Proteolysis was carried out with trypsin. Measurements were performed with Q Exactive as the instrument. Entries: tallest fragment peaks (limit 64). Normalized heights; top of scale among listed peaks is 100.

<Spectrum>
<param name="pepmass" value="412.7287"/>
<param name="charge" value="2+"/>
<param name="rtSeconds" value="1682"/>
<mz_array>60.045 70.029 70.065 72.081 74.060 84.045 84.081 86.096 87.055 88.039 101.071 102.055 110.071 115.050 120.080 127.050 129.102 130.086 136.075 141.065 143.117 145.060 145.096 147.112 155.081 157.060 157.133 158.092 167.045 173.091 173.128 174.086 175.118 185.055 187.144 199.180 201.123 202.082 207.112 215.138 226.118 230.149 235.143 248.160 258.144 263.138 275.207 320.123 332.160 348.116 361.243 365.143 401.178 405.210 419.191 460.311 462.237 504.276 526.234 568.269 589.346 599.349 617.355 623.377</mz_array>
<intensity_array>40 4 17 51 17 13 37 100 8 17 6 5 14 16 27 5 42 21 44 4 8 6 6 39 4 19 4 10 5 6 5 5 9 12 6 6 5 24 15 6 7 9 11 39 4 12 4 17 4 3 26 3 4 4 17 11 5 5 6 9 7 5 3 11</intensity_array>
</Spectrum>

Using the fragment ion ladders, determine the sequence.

Precursor: m/z 412.7287; charge: 2+; neutral mass: 823.443 Da.

Starting from water plus a proton (19.018), the y series reads from the C-terminus:
y1 147.112: +128.094 = K
y2 248.160: +101.048 = T
y3 361.243: +113.083 = L/I
y4 460.311: +99.068 = V
y5 623.377: +163.066 = Y
Step from the final y ion to the whole peptide (MH+): 201.07 = a gap consistent with N + S

b series (read from the N-terminus; start 1.007, a proton):
b2 202.082: +201.075 = a gap consistent with N + S
b3 365.143: +163.061 = Y

Result: <201.075>YVLTK, incomplete where a mass is shown. Each L may be isoleucine.

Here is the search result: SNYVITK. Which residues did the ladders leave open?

SN accounts for the 201.075 gap (calc. 201.075).
Its calculated mass is 823.444 Da, and the precursor gives 823.443.

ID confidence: 99%
Matched peaks: 60.045 -> a1 | 72.081 -> Imm-V | 74.060 -> Imm-T | 84.081 -> Imm-K-NH3 | 86.096 -> Imm-L/I | 87.055 -> Imm-N | 129.102 -> y1-H2O | 130.086 -> y1-NH3 | 136.075 -> Imm-Y | 147.112 -> y1 | 174.086 -> a2 | 185.055 -> b2-NH3 | 187.144 -> int. IT-CO | 202.082 -> b2 | 215.138 -> int. IT | 230.149 -> y2-H2O | 235.143 -> int. YV-CO | 248.160 -> y2 | 263.138 -> int. YV | 348.116 -> b3-NH3 | 361.243 -> y3 | 365.143 -> b3 | 460.311 -> y4 | 623.377 -> y5